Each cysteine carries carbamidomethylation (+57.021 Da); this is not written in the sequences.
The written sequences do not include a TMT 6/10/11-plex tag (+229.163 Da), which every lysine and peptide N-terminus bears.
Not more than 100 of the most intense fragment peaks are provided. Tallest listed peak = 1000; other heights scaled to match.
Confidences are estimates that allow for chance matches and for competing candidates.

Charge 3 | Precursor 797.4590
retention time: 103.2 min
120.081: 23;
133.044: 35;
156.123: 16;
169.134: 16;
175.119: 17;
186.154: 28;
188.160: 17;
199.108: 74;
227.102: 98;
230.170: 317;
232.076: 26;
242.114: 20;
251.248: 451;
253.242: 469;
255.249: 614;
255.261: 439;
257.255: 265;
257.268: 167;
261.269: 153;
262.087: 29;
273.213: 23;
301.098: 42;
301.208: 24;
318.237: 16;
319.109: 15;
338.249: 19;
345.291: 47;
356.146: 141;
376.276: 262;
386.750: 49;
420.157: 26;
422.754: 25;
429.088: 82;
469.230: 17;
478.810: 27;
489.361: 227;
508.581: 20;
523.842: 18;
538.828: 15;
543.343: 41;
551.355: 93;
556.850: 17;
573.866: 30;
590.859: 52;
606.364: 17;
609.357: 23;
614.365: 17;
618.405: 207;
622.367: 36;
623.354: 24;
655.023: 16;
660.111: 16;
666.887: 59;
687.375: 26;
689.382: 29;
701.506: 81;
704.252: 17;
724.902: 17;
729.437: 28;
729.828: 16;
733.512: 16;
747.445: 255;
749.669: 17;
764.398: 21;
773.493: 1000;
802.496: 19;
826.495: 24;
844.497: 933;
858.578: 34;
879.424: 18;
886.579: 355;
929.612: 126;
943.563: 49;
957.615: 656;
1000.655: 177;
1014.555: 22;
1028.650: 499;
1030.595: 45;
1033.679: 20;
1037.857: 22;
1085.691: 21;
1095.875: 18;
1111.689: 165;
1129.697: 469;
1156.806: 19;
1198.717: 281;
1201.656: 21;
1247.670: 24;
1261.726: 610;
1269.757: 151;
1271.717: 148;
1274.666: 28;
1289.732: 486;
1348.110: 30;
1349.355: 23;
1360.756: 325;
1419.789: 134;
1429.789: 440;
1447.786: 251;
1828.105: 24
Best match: AKDIAATCASVPEELK
Chance of being right: 0.99
Elemental formula: C96[13C]12H183N22[15N]3O32S; Monoisotopic mass: 2389.3495 Da; Matched intensity: 65%; Bond coverage: 14 of 15; Observed mass: 2389.355 Da
Peak identities:
* 376.276 = y1
* 489.361 = y2
* 618.405 = y3
* 747.445 = y4
* 844.497 = y5
* 422.754 = y5++
* 943.563 = y6
* 1030.595 = y7
* 301.208 = b1
* 773.493 = b3
* 886.579 = b4
* 957.615 = b5
* 1028.650 = b6
* 1129.697 = b7
* 1289.732 = b8
* 1360.756 = b9
* 1447.786 = b10
* 729.437 = y4-H2O
* 826.495 = y5-H2O
* 1111.689 = b7-H2O
* 1271.717 = b8-H2O
* 1429.789 = b10-H2O
* 273.213 = a1
* 858.578 = a4
* 1000.655 = a6
* 1261.726 = a8
* 199.108 = int PE-CO
* 227.102 = int PE
* 232.076 = int CA
* 262.087 = int TC
* 301.098 = int CAS-H2O
* 319.109 = int CAS
* 356.146 = int PEE
* 420.157 = int TCAS
* 469.230 = int PEEL
* 133.044 = immonium C(cam)
* 230.170 = tag ion

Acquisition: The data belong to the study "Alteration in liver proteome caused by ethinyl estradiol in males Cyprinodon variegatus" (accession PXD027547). Source species: Cyprinodon variegatus. Experimental condition: run type: fraction series; material: liver; sex: male; TMT mix: 5 ethinyl estradiol 100 ng/L pools and 5 solvent control (DMSO) pools; time: 7 days exposure. Digestion of the proteins employed trypsin. The mass spectrometer used for acquisition was LTQ Orbitrap Elite.